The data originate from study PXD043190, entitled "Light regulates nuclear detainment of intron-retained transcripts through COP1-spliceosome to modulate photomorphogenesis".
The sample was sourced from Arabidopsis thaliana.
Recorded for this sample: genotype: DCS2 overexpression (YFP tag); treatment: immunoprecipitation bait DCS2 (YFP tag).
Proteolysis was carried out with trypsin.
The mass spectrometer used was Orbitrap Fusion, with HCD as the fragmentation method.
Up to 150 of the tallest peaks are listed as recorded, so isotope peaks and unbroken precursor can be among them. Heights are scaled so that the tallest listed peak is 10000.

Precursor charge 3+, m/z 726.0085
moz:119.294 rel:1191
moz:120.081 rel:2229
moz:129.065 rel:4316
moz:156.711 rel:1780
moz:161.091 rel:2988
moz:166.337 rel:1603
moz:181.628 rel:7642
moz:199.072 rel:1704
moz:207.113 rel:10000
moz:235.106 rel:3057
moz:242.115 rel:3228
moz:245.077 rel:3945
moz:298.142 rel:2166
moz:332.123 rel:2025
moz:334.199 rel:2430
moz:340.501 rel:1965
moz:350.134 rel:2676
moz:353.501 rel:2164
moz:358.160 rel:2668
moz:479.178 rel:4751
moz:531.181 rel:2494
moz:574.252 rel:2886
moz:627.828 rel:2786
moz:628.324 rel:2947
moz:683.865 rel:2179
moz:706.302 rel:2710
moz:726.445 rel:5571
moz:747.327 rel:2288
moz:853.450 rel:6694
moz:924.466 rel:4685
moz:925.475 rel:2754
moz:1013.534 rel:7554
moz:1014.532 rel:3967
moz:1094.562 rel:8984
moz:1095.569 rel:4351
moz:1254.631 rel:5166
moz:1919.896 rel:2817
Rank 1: SFDELNSEPGSPSRPGTSIGAA
Assignment confidence: fairly confident, 90%
Modified residues: none
Theoretical neutral mass: 2175.0080 Da
Intensity explained: 47%
Neutral mass: 2175.004 Da
Stretches of unproven order: S1-F2, L5-N6, S7-E8, P9-S11, P12-G20
Ion assignments: 120.081 imm F | 129.065 int(GA) | 161.091 y2 | 207.113 a2 | 235.106 b2 | 245.077 int(DE) | 332.123 b3-H2O | 350.134 b3 | 358.160 int(DEL) | 479.178 b4 | 574.252 b5-H2O | 627.828 y14^2 | 706.302 b6 | 1013.534 y11 | 1014.532 y11 M+1 | 1254.631 y14